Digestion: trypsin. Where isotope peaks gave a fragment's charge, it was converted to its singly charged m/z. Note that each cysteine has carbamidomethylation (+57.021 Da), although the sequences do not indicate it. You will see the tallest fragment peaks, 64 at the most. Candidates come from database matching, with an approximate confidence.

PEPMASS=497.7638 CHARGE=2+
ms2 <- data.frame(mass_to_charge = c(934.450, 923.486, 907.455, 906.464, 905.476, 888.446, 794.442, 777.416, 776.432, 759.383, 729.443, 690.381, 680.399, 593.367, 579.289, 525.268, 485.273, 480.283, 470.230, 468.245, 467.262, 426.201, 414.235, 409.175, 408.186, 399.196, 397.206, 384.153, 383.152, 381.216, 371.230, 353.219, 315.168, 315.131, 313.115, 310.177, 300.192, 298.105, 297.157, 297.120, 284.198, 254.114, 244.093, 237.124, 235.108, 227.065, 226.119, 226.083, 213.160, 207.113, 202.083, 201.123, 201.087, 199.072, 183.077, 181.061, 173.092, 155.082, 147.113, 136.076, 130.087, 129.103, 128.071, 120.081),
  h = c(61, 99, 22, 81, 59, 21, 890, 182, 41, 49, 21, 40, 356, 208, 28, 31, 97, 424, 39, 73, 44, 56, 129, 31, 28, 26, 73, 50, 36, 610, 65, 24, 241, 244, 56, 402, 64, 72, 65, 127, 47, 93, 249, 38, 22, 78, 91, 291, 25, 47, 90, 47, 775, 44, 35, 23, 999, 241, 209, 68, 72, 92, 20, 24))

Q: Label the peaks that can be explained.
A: 147.113 y1+; 310.177 y2+; 381.216 y3+; 480.283 y4+; 593.367 y5+; 680.399 y6+; 794.442 y7+; 923.486 y8+; 201.087 b2+; 315.131 b3+; 129.103 y1-H2O+; 130.087 y1-NH3+; 776.432 y7-H2O+; 777.416 y7-NH3+; 905.476 y8-H2O+; 906.464 y8-NH3+; 183.077 b2-H2O+; 297.120 b3-H2O+; 298.105 b3-NH3+; 384.153 b4-H2O+; 173.092 a2+; 201.123 int SL; 202.083 int NS; 207.113 int AY-CO; 213.160 int LV; 226.083 int EN-H2O; 235.108 int AY; 244.093 int EN; 284.198 int LVA; 297.157 int NSL-H2O; 300.192 int SLV; 315.168 int NSL; 371.230 int SLVA; 414.235 int NSLV; 136.076 Y immonium

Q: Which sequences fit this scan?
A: AENSLVAYK
Certainty: 0.99
Also possible: none found

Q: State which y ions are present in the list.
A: y1, y2, y3, y4, y5, y6, y7 and y8.